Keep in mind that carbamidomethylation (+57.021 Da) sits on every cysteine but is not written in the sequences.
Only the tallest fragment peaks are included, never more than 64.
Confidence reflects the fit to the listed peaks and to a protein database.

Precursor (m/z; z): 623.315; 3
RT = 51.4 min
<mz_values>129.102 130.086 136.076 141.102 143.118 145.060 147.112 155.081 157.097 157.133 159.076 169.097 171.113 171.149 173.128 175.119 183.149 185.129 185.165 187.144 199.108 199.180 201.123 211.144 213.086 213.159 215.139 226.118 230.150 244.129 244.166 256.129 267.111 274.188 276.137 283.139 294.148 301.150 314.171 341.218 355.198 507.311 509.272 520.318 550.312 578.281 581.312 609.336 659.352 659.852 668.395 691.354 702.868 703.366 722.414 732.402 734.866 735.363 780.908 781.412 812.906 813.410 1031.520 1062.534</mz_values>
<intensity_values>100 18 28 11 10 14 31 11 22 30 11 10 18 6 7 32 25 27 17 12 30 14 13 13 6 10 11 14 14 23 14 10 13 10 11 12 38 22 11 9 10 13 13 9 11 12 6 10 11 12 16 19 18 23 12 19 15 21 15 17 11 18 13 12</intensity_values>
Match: SGVGVSSMGVM(ox)KPDLIM(ox)K
Probability: 55%
Also possible: SGVGVSSM(ox)GVMKPDLIM(ox)K (45%)
Taxon: Phaeocystis antarctica
Labelled peaks (first sequence):
147.112,y1
294.148,y2
520.318,y4
732.402,y6
691.354,y12 2+
734.866,y13 2+
812.906,y15 2+
145.060,b2
244.129,b3
301.150,b4
129.102,y1-H2O
130.086,y1-NH3
230.150,y2-CH4SO
276.137,y2-H2O
668.395,y6-CH4SO
659.352,y12-CH4SO 2+
702.868,y13-CH4SO 2+
780.908,y15-CH4SO 2+
226.118,b3-H2O
283.139,b4-H2O
659.852,y12-CH4SO 2+ isotope
703.366,y13-CH4SO 2+ isotope
735.363,y13 2+ isotope
781.412,y15-CH4SO 2+ isotope
813.410,y15 2+ isotope

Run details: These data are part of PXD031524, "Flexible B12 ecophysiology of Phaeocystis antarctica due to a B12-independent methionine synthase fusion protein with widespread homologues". Source species: Phaeocystis antarctica. Proteins were digested with trypsin. The mass spectrometer was Q Exactive.